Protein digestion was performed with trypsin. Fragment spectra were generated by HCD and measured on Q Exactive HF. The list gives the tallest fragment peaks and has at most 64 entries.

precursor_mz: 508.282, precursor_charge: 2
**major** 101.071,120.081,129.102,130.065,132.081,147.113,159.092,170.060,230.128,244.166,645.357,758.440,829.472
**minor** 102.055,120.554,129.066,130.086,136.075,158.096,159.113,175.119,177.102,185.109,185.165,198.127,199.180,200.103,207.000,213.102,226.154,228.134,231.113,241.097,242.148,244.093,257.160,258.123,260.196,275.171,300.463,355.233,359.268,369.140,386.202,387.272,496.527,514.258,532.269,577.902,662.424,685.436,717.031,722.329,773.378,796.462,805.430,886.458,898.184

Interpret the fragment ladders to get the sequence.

The neutral mass is 1014.549 Da for the 2+ precursor at m/z 508.282.

Starting from water plus a proton (19.018), the y series reads from the C-terminus:
y1 147.113: +128.095 = K
y2 275.171: +128.058 = Q
y4 532.269: +257.098 = a gap that fits A + W, or E + Q (order open)
y5 645.357: +113.088 = L/I
y6 758.440: +113.083 = L/I
y7 829.472: +71.032 = A
Gap from the last y ion to MH+: 186.08 = W

Together the steps give WALL<257.098>QK, with each open stretch written as its mass. Mass does not tell L from I, so L stands for either.

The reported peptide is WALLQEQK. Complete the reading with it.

The gap of 257.098 is QE, calculated 257.101.
Total: 1014.550 Da calculated, 1014.549 Da from the precursor.

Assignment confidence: secure, 99%
Marked peaks: 101.071 is imm. Q; 102.055 is imm. E; 129.102 is y1-H2O; 130.086 is y1-NH3; 147.113 is y1; 159.092 is imm. W; 230.128 is a2; 257.160 is y2-H2O; 258.123 is b2; 275.171 is y2; 355.233 is internal LLQ; 386.202 is y3-H2O; 514.258 is y4-H2O; 532.269 is y4; 645.357 is y5; 758.440 is y6; 829.472 is y7